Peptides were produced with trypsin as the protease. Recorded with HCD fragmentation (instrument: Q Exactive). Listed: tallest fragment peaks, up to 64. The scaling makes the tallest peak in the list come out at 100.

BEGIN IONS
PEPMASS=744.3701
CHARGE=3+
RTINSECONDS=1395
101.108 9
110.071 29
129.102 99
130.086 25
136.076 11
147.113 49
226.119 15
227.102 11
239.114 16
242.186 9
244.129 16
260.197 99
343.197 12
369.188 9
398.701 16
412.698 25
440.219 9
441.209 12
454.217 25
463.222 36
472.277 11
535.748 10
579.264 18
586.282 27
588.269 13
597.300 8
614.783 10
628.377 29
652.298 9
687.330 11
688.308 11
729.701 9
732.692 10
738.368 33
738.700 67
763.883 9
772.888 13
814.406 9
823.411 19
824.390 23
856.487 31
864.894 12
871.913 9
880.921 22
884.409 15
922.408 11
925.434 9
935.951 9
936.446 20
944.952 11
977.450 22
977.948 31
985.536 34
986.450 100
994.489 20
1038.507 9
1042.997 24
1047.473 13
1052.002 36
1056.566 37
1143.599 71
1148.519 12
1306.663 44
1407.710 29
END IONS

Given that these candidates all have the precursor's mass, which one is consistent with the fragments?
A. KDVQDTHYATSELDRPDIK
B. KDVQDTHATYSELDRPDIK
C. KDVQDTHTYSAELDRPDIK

Final answer: C, KDVQDTHTYSAELDRPDIK.

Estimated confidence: very strong
Marked peaks: 101.108 a(1) | 110.071 imm. H | 129.102 y(1)-H2O | 130.086 y(1)-NH3 | 136.076 imm. Y | 147.113 y(1) | 226.119 b(2)-H2O | 227.102 b(2)-NH3 | 239.114 int. TH | 242.186 y(2)-H2O | 244.129 b(2) | 260.197 y(2) | 343.197 b(3) | 369.188 int. DRP | 412.698 b(7)++ | 454.217 b(8)-H2O++ | 463.222 b(8)++ | 472.277 y(4) | 535.748 b(9)-H2O++ | 579.264 b(10)-H2O++ | 586.282 b(5) | 588.269 b(10)++ | 614.783 b(11)-H2O++ | 628.377 y(5) | 687.330 b(6) | 688.308 b(12)++ | 738.368 precursor-H2O+++ | 738.700 precursor-NH3+++ | 763.883 y(13)-H2O++ | 772.888 y(13)++ | 814.406 y(14)-H2O++ | 823.411 y(14)++ | 824.390 b(7) | 856.487 y(7) | 880.921 y(15)++ | 925.434 b(8) | 935.951 y(16)-H2O++ | 936.446 y(16)-NH3++ | 944.952 y(16)++ | 977.450 b(17)-H2O++ | 977.948 b(17)-NH3++ | 985.536 y(8) | 986.450 b(17)++ | 994.489 y(17)++ | 1042.997 b(18)++ | 1052.002 y(18)++ | 1056.566 y(9) | 1143.599 y(10) | 1306.663 y(11) | 1407.710 y(12)